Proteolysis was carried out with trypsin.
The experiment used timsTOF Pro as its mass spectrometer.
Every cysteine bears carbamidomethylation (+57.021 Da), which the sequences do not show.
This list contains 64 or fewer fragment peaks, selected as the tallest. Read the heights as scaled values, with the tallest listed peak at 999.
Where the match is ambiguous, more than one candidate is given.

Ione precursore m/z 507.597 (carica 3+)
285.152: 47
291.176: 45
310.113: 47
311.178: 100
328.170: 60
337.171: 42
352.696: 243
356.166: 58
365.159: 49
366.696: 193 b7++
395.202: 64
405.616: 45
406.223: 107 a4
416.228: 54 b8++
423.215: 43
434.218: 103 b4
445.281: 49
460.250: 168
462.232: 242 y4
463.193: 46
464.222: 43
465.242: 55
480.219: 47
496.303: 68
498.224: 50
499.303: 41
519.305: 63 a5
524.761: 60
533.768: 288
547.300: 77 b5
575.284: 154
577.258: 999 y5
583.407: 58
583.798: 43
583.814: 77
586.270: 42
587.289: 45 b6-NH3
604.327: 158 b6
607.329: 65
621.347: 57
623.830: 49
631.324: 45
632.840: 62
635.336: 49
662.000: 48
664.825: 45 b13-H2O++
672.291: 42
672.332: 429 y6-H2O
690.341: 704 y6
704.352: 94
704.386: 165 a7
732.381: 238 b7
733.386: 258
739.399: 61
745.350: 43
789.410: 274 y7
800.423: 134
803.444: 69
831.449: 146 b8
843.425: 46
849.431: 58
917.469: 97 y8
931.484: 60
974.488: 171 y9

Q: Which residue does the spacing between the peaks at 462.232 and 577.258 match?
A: The step is 115.026; aspartate (D) has residue mass 115.027 and matches it.

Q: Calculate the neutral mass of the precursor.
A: It comes to 1519.769 Da, via (m/z − 1.00728) × 3.

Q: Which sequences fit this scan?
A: PQAHIGQVLDESAR
Probability: 99%
Competing matches: none

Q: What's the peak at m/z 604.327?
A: Peak m/z 604.327 -> b6: the first 6 residues (PQAHIG), charge 1+.

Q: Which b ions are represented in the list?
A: b4, b5, b6, b7 and b8.

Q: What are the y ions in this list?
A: y4, y5, y6, y7, y8 and y9.